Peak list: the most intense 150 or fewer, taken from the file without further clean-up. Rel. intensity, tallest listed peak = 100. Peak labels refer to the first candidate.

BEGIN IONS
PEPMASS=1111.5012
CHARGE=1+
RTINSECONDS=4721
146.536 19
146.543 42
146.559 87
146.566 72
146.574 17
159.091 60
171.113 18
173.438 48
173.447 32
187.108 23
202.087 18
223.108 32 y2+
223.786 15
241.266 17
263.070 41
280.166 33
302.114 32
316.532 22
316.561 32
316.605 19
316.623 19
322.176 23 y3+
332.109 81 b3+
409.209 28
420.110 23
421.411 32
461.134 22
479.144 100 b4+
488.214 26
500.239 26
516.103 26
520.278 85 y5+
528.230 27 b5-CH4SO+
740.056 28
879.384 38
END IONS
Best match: SEDM(ox)IPTVGF [very high]
Molecular formula: C48H74N10O18S
Precursor mass error: +3.2 ppm
Intensity explained: 28%
Bonds covered: 5 of 9
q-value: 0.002
Protein match: ADP-ribosylation factor-like protein 8B (ARL8B, Q9NVJ2)
Location: 46-55
Observed mass: 1110.494 Da
Stretches of unproven order: S1-D3, P6-T7, G9-F10

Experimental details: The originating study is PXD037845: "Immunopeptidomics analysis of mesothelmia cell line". The sample comes from Homo sapiens. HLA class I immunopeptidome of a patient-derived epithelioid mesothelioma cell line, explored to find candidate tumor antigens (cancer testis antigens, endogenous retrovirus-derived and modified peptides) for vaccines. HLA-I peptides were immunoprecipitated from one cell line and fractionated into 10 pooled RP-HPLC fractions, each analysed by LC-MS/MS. The peptides were not produced by a protease digestion step. Instrument used: Orbitrap Fusion.